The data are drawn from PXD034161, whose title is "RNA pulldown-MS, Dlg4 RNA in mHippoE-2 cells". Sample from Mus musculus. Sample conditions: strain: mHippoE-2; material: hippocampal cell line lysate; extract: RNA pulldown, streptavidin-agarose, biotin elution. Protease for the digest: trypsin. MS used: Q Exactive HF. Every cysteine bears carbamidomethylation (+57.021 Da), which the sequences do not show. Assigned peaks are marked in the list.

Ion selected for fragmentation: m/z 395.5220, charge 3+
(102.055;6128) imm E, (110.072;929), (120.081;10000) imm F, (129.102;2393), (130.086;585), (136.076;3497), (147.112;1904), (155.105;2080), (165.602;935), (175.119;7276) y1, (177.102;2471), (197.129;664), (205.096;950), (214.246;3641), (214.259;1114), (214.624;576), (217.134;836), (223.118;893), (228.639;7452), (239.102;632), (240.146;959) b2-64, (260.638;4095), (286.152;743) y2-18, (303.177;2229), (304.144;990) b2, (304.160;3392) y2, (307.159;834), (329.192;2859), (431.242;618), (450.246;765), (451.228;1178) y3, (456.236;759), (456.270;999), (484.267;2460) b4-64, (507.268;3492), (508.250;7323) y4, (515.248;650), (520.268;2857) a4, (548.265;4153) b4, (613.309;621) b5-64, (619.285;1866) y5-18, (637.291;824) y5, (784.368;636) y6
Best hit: M(ox)RPFEGFQ(deam)R
Assignment confidence: 90%
Modified residues: oxidation on M1 and deamidation on Q8; Chemical formula: C52H77N15O15S; Calculated mass: 1183.5444 Da; Precursor error: -0.2 ppm; Matched intensity: 51%; Bonds covered: 7 of 8; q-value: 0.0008; Protein match: Heterogeneous nuclear ribonucleoprotein U-like protein 1 (Hnrnpul1, Q8VDM6); Residues: 519-527; Order not fixed by the main ion series: M1-R2